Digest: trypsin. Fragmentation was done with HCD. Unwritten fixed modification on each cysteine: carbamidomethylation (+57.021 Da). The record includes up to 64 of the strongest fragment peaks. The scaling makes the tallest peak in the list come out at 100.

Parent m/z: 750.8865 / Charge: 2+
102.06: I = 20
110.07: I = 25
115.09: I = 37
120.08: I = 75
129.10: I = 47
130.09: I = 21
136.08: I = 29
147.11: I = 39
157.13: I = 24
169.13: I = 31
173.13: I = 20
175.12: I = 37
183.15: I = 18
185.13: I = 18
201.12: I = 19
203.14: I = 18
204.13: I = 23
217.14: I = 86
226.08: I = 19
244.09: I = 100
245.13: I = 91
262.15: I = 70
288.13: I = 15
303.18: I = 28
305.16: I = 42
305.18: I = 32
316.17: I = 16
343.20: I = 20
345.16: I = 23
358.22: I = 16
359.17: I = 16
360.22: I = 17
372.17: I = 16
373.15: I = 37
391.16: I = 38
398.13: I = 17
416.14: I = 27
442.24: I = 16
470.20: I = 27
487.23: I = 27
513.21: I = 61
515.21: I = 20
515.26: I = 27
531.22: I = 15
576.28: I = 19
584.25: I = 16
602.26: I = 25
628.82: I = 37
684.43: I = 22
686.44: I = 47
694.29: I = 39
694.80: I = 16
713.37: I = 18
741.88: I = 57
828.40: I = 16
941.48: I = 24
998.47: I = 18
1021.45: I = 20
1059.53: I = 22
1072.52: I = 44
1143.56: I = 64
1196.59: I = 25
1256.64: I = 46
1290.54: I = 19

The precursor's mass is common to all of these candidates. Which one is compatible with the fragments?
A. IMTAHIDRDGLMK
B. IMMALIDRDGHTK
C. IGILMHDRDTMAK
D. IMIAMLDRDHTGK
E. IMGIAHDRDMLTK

It's D: IMIAMLDRDHTGK. The counts of b and y ions that match are 4 for A, 9 for B, 2 for C, 15 for D and 4 for E.

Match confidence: 99%
Marked peaks: imm H at 110.07, y1-H2O at 129.10, y1-NH3 at 130.09, y1 at 147.11, y2 at 204.13, a2 at 217.14, b2 at 245.13, y3 at 305.18, int. MIA at 316.17, b3 at 358.22, y4 at 442.24, y11++ at 628.82, y6 at 713.37, prec-H2O++ at 741.88, y7 at 828.40, y8 at 941.48, b9 at 1059.53, y9 at 1072.52, y10 at 1143.56, b10 at 1196.59, y11 at 1256.64